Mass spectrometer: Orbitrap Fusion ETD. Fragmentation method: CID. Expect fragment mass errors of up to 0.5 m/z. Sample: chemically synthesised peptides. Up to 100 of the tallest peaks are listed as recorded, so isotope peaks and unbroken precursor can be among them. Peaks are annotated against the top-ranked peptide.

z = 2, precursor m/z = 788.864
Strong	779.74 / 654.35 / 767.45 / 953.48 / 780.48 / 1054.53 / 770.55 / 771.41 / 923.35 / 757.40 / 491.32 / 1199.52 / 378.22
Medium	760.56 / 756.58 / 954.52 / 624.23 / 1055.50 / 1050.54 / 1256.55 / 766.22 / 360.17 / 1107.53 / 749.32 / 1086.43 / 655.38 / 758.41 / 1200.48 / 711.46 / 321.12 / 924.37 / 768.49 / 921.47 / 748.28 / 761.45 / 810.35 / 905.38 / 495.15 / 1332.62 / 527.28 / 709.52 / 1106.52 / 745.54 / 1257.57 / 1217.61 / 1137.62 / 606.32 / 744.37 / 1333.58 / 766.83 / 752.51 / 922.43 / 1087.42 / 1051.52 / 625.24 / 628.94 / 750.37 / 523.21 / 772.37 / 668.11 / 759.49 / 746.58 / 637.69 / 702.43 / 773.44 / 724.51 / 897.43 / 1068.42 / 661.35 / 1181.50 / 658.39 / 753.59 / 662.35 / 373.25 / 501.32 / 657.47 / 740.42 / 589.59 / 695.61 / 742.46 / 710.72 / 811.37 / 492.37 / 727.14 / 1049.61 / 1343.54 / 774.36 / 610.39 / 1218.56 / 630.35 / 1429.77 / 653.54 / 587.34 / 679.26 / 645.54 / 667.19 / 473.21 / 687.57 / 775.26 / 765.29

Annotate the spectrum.
- parent-H2O++, 779.74
- y6+, 654.35
- y7+, 767.45
- y8+, 953.48
- y9+, 1054.53
- b7+, 923.35
- y5+, 491.32
- b9+, 1199.52
- y4+, 378.22
- y8+ isotope, 954.52
- b5+, 624.23
- y9+ isotope, 1055.50
- b10+, 1256.55
- b3+ or y4-H2O+, 360.17
- b8+, 1086.43
- y6+ isotope, 655.38
- b9+ isotope, 1200.48
- y3+, 321.12
- b7+ isotope, 924.37
- y7+ isotope, 768.49
- b6+, 810.35
- b7-H2O+, 905.38
- a4+, 495.15
- y11+, 1332.62
- b10+ isotope, 1257.57
- y10+, 1217.61
- y11+ isotope, 1333.58
- b8+ isotope, 1087.42
- b5+ isotope, 625.24
- b4+, 523.21
- y12++, 724.51
- b8-H2O+, 1068.42
- b9-H2O+, 1181.50
- b6+ isotope, 811.37
- y5+ isotope, 492.37
- b11+, 1343.54
- y10+ isotope, 1218.56
- y12-H2O+, 1429.77
- y5-H2O+, 473.21

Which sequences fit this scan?
EDDYTWLYIGSSK (confidence 0.99)

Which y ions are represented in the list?
y3, y4, y5, y6, y7, y8, y9, y10, y11 and y12.

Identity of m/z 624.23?
Peak at m/z 624.23, assigned b5+: the first 5 residues (EDDYT), charge 1+.